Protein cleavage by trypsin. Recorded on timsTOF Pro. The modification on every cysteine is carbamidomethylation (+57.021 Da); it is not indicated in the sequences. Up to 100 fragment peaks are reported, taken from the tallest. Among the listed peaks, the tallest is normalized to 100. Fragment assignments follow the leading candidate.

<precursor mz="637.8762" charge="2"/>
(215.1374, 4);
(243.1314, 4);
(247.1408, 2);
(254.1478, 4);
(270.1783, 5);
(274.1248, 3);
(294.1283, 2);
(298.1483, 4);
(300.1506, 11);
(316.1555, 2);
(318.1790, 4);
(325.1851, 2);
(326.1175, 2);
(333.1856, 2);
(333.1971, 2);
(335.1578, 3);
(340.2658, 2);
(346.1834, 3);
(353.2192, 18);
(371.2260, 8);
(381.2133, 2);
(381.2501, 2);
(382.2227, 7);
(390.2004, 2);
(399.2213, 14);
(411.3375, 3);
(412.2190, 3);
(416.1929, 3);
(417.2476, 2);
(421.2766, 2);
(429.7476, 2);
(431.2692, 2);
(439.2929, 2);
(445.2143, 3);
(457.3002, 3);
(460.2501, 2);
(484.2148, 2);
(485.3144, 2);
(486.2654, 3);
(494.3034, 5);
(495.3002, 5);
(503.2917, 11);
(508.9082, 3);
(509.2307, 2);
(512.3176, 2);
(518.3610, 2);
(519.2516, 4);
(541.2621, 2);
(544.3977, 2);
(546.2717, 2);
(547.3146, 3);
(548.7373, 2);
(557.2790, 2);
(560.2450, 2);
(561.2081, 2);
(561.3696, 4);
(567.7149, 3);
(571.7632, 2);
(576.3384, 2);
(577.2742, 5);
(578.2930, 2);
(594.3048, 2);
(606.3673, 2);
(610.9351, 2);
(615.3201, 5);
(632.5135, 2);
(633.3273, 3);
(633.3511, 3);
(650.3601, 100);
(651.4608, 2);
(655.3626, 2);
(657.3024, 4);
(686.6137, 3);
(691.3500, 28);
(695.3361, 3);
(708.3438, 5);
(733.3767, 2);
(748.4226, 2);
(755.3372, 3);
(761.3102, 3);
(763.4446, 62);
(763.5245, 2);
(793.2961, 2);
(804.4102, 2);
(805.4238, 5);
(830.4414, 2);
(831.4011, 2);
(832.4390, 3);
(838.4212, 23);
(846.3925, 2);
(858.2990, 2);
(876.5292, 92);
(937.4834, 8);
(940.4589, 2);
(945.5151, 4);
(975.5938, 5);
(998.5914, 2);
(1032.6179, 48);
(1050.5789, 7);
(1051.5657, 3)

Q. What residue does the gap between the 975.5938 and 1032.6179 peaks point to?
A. A difference of 57.0241 is observed; it matches glycine (G), residue mass 57.0215.

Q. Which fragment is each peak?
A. 215.1374 [a2] | 243.1314 [b2] | 270.1783 [internal LGV] | 300.1506 [b3] | 316.1555 [y3-NH3] | 318.1790 [internal IFG] | 333.1856 [y3] | 371.2260 [a4] | 381.2133 [b4-H2O] | 382.2227 [y7++] | 399.2213 [b4] | 486.2654 [y5-NH3] | 494.3034 [b5-H2O] | 503.2917 [y5] | 633.3273 [y6-NH3] | 650.3601 [y6] | 763.4446 [y7] | 876.5292 [y8] | 975.5938 [y9] | 1032.6179 [y10]

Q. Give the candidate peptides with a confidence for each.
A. ELGVLIFGIGTR
Reliability: highly likely
Lower-ranked matches: ELGVLLFGIGTR (less likely)
Leucine and isoleucine cannot be told apart here.

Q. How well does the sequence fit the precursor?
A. Calculation gives m/z 637.8770, hence an error of -1.2 ppm.